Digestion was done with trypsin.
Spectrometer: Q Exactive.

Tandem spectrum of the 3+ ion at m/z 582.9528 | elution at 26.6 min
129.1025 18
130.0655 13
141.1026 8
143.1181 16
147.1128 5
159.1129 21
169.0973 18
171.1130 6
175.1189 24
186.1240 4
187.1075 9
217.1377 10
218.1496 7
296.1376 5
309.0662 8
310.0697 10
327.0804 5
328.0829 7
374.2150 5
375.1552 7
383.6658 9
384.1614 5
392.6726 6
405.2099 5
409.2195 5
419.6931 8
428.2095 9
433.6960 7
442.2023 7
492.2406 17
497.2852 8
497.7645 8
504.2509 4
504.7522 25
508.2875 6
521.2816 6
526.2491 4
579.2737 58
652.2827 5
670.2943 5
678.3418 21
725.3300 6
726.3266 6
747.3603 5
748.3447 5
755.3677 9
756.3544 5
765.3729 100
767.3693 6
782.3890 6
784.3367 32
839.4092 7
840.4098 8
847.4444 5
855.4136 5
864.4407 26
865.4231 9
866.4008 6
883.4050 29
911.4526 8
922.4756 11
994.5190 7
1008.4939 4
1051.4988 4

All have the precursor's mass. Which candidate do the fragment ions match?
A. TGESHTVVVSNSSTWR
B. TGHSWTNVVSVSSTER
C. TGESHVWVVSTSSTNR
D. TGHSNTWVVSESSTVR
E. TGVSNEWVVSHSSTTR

B, that is, TGHSWTNVVSVSSTER.

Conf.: secure
Peak labels:
159.1129,int VS-CO
169.0973,int VS-H2O
175.1189,y1
187.1075,int VS
296.1376,b3
383.6658,b7-H2O++
384.1614,b7-NH3++
392.6726,b7++
405.2099,y3
433.6960,b8-NH3++
442.2023,b8++
492.2406,y4
526.2491,b10-H2O++
579.2737,y5
652.2827,b6-H2O
670.2943,b6
678.3418,y6
747.3603,y7-H2O
748.3447,y7-NH3
765.3729,y7
784.3367,b7
855.4136,a8
864.4407,y8
883.4050,b8
1051.4988,b10-H2O